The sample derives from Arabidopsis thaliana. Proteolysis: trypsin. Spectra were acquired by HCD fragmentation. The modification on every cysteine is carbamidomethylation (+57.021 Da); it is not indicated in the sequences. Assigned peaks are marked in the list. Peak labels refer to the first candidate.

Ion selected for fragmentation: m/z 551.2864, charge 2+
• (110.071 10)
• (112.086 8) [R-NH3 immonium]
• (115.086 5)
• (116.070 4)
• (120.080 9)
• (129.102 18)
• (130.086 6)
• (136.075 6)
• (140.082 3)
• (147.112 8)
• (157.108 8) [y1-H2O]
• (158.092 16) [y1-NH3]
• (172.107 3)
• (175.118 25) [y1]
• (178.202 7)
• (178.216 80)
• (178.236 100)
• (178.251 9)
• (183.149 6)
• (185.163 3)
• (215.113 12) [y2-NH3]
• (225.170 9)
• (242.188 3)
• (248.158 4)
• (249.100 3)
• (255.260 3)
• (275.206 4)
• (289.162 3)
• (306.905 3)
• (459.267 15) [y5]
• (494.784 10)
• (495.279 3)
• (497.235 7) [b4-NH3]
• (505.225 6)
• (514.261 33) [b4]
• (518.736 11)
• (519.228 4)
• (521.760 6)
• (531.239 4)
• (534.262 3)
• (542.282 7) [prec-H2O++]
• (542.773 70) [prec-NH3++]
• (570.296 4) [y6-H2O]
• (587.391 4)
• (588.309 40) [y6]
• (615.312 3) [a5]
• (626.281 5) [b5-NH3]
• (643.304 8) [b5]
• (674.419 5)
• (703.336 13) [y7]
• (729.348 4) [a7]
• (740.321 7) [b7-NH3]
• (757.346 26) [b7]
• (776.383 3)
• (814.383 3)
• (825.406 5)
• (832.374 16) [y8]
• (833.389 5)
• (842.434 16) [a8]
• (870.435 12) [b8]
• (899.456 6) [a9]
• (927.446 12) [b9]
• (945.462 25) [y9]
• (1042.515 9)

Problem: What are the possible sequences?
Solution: RLEDEGGLGR
Certainty: 0.99

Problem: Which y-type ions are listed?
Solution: y1, y5, y6, y7, y8 and y9.

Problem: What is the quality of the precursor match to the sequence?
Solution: Compared with the calculated m/z (551.2860), the error amounts to +0.7 ppm.